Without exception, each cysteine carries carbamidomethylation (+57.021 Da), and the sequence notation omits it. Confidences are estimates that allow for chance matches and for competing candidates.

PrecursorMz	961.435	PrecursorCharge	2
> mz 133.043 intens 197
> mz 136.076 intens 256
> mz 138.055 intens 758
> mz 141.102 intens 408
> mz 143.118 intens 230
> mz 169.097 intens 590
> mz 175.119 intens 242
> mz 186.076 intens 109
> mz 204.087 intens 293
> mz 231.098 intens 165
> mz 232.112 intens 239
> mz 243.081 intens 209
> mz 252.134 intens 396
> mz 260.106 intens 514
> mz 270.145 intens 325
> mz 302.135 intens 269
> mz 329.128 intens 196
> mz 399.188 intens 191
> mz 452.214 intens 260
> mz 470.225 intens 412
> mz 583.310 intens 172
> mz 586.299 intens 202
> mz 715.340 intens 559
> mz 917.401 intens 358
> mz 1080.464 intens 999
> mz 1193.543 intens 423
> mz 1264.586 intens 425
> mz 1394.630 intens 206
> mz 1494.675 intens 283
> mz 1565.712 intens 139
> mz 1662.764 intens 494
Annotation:
- y1, 175.119
- y4, 586.299
- y5, 715.340
- y7, 917.401
- y8, 1080.464
- y9, 1193.543
- y10, 1264.586
- y12, 1494.675
- y13, 1565.712
- y14, 1662.764
- b2, 260.106
- a2, 232.112
- int. PA-CO, 141.102
- int. PA, 169.097
- int. TE, 231.098
- int. PAT-H2O, 252.134
- int. PAT, 270.145
- int. ATE, 302.135
- int. CPA, 329.128
- int. PATE, 399.188
- int. PATEA, 470.225
- int. PATEAI, 583.310
- imm C(cam), 133.043
- imm Y, 136.076
Peptide matches:
1. VCPATEAIYSDEFYTR: 0.99
Explained intensity: 80% | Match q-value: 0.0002 | From protein: Ubiquitin-like modifier-activating enzyme 6 (UBA6, F6SA09) | Organism: Equus caballus | Precursor neutral mass: 1920.855 Da | Residues the ladder does not order: V1-C2, T5-E6, S10-D11, F13-T15

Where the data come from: This sample is of Equus caballus origin. Experimental condition: material: synovial fluid; health: healthy; collection: post mortem, abattoir; extract: ProteoMiner low-abundance protein enrichment, on-bead tryptic digest. Proteins were subjected to digestion with trypsin. Mass spectrometer used: Q Exactive.